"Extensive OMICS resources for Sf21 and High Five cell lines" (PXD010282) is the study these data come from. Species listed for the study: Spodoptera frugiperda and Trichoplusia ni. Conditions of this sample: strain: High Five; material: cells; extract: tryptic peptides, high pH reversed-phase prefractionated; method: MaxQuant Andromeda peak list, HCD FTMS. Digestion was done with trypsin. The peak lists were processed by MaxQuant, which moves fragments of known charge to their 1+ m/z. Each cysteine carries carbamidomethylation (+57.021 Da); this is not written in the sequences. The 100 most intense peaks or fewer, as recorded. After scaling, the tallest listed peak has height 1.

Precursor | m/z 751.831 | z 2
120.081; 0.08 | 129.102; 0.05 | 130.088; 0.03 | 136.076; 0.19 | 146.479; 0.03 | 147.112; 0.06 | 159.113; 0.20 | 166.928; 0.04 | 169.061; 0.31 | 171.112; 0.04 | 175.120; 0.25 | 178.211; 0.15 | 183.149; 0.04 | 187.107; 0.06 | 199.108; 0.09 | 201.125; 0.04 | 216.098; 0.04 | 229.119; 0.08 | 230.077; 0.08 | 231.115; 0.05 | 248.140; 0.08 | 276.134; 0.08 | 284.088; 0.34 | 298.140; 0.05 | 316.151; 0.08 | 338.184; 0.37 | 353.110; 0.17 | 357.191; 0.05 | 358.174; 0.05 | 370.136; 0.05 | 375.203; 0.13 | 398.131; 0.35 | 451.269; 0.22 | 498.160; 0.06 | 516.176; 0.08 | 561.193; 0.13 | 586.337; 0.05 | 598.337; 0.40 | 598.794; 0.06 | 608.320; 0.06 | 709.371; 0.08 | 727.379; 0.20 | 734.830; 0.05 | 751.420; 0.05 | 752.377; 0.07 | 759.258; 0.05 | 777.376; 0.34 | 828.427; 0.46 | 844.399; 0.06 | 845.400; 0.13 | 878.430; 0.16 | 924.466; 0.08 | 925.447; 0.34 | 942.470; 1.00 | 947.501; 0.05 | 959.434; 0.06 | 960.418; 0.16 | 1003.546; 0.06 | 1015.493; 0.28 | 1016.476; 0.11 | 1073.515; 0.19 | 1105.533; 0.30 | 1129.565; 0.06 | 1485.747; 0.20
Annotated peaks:
mz,ion
175.120,y1 +R
338.184,y2 +Y
451.269,y3 +I
598.337,y4 +F
727.379,y5 +E
828.427,y6 +T
942.470,y7 +N
1105.533,y8 +Y
169.061,b2 +AN(-17.03)
284.088,b3 +D
398.131,b4 +N
561.193,b5 +Y
709.371,y5-H2O
924.466,y7-H2O
925.447,y7-NH3
759.258,b7-NH3
370.136,a4
216.098,internal NT
230.077,internal DN
120.081,Imm-F
136.076,Imm-Y
Proposed sequence: AN(-17.03)DNYNTEFIYR
Confidence: fair
Neutral mass: 1501.647 Da